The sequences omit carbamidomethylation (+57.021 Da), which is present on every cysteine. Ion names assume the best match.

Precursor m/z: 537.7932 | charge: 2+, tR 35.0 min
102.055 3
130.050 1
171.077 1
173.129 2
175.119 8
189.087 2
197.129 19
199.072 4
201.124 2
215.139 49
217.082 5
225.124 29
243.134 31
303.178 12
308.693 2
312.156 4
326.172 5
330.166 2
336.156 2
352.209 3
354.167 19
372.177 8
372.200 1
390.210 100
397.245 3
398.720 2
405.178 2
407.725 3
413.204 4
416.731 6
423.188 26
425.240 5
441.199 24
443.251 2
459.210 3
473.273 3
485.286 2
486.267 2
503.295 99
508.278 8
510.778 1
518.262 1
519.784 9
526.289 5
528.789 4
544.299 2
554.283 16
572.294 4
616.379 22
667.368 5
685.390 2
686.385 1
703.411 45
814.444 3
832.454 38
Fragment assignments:
175.119  y1
303.178  y2
390.210  y3
503.295  y4
616.379  y5
308.693  y5^2
703.411  y6
352.209  y6^2
832.454  y7
416.731  y7^2
473.273  y8^2
243.134  b2
372.177  b3
459.210  b4
572.294  b5
372.200  y3-18
485.286  y4-18
486.267  y4-17
686.385  y6-17
814.444  y7-18
407.725  y7-18^2
225.124  b2-18
354.167  b3-18
441.199  b4-18
554.283  b5-18
667.368  b6-18
102.055  a1
215.139  a2
544.299  a5
528.789  parent-18^2
173.129  int. SL-28
189.087  int. ES-28
199.072  int. ES-18
201.124  int. SL
217.082  int. ES
312.156  int. LES-18
330.166  int. LES
443.251  int. LESL
Candidate: ELESLLSQR
Match probability: 99%
Lower-ranked matches: none
Precursor mass error: +0.1 ppm
Bonds covered: 8 of 8
Observed mass: 1073.572 Da
Residues whose order the peaks leave open: none

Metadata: Sample conditions: run type: standard. Peptide fragmentation: HCD. Material: synthetic peptides.